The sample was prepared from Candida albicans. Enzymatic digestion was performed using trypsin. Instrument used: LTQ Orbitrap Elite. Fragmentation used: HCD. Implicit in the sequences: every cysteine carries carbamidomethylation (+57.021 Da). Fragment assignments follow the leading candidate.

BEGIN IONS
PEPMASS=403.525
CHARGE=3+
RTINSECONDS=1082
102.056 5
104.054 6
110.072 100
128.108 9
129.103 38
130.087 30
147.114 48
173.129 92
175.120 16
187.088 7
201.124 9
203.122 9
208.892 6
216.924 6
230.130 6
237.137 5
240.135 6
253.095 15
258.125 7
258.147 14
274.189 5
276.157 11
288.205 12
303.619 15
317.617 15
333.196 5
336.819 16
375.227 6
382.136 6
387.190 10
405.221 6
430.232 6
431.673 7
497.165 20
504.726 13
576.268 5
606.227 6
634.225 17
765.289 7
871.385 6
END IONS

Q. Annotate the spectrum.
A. y1 +K at 147.114; y2 +E at 276.157; y3 +V at 375.227; y7 at 871.385; y8++ +H at 504.726; y8+++ at 336.819; b2 +SI at 201.124; y1-H2O at 129.103; y1-NH3 at 130.087; y2-H2O at 258.147; a2 at 173.129; int. HV at 237.137; int. HD at 253.095; int. HDE at 382.136; int. HDED at 497.165; Imm-E at 102.056; Imm-H at 110.072

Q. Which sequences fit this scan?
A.
#1 SIHDEDHVEK: 0.99